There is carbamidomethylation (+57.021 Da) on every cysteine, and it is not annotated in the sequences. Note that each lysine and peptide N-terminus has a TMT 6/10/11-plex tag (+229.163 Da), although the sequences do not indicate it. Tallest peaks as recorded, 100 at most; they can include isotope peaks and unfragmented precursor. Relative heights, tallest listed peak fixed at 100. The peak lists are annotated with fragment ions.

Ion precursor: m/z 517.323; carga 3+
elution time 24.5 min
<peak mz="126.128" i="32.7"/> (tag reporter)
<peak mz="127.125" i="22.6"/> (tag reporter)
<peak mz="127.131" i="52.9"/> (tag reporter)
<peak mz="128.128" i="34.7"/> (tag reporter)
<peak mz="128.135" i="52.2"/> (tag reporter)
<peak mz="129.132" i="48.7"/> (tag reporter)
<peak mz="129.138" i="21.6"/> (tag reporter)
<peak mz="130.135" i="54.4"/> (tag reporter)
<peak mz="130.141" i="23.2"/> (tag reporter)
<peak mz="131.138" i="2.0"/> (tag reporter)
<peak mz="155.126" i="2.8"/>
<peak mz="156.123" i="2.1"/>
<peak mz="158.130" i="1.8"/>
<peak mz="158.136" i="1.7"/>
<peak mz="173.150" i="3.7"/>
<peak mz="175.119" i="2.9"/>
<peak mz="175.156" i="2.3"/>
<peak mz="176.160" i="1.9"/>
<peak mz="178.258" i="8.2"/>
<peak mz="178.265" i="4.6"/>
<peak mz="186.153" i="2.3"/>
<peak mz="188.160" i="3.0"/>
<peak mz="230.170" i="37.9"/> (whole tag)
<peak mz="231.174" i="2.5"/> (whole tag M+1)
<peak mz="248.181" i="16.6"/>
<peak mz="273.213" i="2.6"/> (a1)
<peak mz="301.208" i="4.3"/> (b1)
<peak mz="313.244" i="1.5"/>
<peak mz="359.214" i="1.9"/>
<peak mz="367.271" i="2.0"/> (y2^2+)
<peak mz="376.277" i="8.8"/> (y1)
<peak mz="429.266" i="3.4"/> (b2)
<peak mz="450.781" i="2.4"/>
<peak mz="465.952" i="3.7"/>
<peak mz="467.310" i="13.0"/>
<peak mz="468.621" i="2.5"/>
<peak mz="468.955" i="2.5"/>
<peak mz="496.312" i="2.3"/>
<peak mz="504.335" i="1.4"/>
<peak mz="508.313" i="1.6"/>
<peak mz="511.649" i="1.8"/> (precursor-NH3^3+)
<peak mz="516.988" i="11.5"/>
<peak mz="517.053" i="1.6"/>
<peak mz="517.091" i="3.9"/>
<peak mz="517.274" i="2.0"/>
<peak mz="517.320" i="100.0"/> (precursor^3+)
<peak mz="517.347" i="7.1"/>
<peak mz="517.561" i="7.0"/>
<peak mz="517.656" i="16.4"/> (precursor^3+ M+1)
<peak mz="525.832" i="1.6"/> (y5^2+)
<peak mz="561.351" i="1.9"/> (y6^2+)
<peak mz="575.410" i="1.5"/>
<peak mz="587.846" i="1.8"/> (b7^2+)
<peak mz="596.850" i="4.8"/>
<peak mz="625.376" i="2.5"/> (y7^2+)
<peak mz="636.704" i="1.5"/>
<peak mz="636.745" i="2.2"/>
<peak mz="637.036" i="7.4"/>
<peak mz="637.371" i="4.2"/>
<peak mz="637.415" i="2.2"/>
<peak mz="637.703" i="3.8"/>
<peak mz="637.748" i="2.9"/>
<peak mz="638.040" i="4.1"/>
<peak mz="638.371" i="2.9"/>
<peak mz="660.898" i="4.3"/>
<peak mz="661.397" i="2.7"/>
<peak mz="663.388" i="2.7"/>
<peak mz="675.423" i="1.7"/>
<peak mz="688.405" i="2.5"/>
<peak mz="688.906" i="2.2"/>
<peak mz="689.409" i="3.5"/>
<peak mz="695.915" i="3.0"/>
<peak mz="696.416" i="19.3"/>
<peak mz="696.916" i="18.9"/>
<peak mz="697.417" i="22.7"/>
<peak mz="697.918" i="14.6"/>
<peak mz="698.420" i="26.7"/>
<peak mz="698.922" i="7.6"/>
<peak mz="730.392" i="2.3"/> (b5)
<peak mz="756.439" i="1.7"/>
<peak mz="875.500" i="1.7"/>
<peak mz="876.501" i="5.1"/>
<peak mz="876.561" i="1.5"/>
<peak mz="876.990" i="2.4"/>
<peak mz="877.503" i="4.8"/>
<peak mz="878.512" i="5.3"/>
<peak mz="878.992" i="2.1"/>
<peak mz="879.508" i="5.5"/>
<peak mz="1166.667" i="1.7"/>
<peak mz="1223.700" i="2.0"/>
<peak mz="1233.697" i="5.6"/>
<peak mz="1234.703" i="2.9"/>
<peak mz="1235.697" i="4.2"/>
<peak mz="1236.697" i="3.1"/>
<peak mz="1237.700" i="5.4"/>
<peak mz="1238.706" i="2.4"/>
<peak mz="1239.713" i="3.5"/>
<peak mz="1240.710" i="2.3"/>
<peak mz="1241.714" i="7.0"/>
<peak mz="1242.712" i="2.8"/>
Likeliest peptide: AQATESKK (confidence 90%)
Chemical formula: C59[13C]12H123N14[15N]3O20; Monoisotopic mass: 1548.9444 Da; Backbone bonds with an ion: 6 of 7; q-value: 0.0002; Protein: LIM domain and actin binding 1 (Lima1, G3HX69); Position in protein: 153-160; Taxon: Cricetulus griseus; Measured neutral mass: 1548.947 Da

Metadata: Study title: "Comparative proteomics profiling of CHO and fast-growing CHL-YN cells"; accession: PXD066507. Taxonomy: Cricetulus griseus. enzyme=trypsin. Measured on Orbitrap Fusion Lumos (HCD).